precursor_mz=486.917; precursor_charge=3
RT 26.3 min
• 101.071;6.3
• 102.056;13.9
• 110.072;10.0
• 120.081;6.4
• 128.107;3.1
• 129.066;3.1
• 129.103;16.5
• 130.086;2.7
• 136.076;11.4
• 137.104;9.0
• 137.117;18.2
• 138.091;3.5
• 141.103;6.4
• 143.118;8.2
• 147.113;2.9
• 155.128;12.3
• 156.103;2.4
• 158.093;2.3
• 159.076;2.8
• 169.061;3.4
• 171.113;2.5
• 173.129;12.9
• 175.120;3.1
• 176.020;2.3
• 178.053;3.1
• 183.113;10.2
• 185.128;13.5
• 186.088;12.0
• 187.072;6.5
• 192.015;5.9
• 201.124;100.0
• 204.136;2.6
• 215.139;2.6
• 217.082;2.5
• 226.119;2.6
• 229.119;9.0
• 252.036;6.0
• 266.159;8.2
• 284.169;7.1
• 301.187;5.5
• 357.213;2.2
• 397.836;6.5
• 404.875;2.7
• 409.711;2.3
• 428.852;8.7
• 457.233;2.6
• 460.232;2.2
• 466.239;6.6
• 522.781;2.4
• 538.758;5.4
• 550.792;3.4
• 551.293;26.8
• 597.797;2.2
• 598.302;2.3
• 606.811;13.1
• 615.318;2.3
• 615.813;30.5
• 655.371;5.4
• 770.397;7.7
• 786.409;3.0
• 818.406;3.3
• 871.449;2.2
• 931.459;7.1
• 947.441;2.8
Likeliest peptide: DLEGLSQR[Label:13C(6)15N(4)]HEEK[Label:13C(6)15N(2)] (confidence 0.99)
Mods: a heavy SILAC label on R8 and a heavy SILAC label on K12
Explained intensity: 56%
Source protein: Myosin-9 (MYH9, P35579)
Position in protein: 1393-1404
Precursor neutral mass: 1457.729 Da
Stretches of unproven order: D1-L2, S6-E10
Ion assignments:
101.071: immonium Q
102.056: immonium E
110.072: immonium H
137.117: y1-H2O
143.118: internal-GL-CO
155.128: y1
159.076: internal-EG-CO
169.061: internal-EG-H2O
171.113: internal-GL
187.072: internal-EG
201.124: a2
229.119: b2
266.159: y2-H2O
284.169: y2
457.233: y7-H2O^2+
466.239: y7^2+
522.781: y8^2+
551.293: y9^2+
606.811: y10-H2O^2+
615.813: y10^2+

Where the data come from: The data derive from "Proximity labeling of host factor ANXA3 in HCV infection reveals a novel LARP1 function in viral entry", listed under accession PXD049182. Sample conditions: organism: Homo sapiens; hepatitis C virus; strain: Huh7.5; material: cell lysate streptavidin pull-down; extract: biotinylated proteins, streptavidin enrichment, in-gel trypsin digest. The protein sample was treated with trypsin for digestion. The instrument in this experiment was Q Exactive; ions were fragmented by HCD.